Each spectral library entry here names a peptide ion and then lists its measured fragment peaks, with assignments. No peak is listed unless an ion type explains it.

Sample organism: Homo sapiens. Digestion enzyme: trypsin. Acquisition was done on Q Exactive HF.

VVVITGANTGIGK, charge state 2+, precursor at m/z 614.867
(129.102 56)(y1-H2O) (147.112 9)(y1)
(171.149 81)(a2) (185.166 34)(internal VI-CO)
(199.144 100)(b2) (204.136 16)(y2)
(213.160 8)(internal VI) (298.212 39)(b3)
(374.241 5)(y4) (475.290 8)(y5)
(660.365 9)(y7) (717.389 28)(y8)
(818.439 55)(y9) (931.516 25)(y10)
(1030.586 26)(y11)
Estimated confidence: 99%

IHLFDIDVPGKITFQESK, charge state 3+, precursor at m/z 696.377
(110.072 61)(imm H) (120.081 29)(imm F)
(129.102 55)(y1-H2O) (130.087 5)(y1-NH3)
(147.112 8)(y1) (186.124 7)(internal GK)
(223.155 29)(a2) (234.145 18)(y2)
(251.150 100)(b2) (283.175 30)(internal PGK)
(344.144 7)(internal DID) (345.179 6)(y3-H2O)
(364.234 35)(b3) (376.187 25)(internal LFD)
(491.215 16)(internal FDID) (567.811 34)(y10++)
(617.348 8)(y11++) (626.331 20)(b5)
(638.313 5)(y5) (644.377 5)(internal PGKITF)
(658.682 6)(y17+++) (739.359 28)(y6)
(852.439 21)(y7) (854.442 30)(b7)
(918.986 8)(y16++) (953.502 5)(b8)
(980.543 6)(y8) (1037.563 14)(y9)
(1134.613 65)(y10)
Estimated confidence: 99%

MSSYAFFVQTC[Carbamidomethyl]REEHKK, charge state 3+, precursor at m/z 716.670
(104.053 100)(imm M) (110.071 50)(imm H)
(120.081 25)(imm F) (129.102 84)(y1-H2O)
(136.076 75)(imm Y) (147.112 43)(y1)
(191.084 66)(a2) (201.069 18)(b2-H2O)
(219.080 56)(b2) (266.160 15)(internal HK)
(275.207 53)(y2) (288.101 58)(b3-H2O)
(322.137 24)(internal SYA) (412.267 49)(y3)
(608.300 19)(y9++) (731.362 45)(y11++)
(804.898 66)(y12++) (840.415 75)(y13++)
(921.946 18)(y14++) (965.458 63)(y15++)
(986.471 15)(y7) (1008.974 73)(y16++)
(1087.516 18)(y8) (1215.573 15)(y9)
Estimated confidence: 99%

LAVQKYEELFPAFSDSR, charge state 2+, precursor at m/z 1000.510
(185.128 69)(b2) (228.133 23)(internal VQ)
(262.150 65)(y2) (284.198 19)(b3)
(412.252 17)(b4) (779.366 100)(y7)
(926.430 62)(y8) (1039.508 17)(y9)
(1168.551 24)(y10) (1297.596 30)(y11)
(1460.644 85)(y12)
Estimated confidence: 99%

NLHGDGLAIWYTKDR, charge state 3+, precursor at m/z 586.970
(110.072 63)(imm H) (136.076 25)(imm Y)
(159.091 100)(imm W) (175.120 98)(y1)
(200.139 19)(a2) (519.289 53)(y4)
(671.339 17)(b12++) (682.353 91)(y5)
(766.384 21)(y13++) (778.386 29)(b8)
(868.430 85)(y6) (891.458 24)(b9)
Estimated confidence: 99%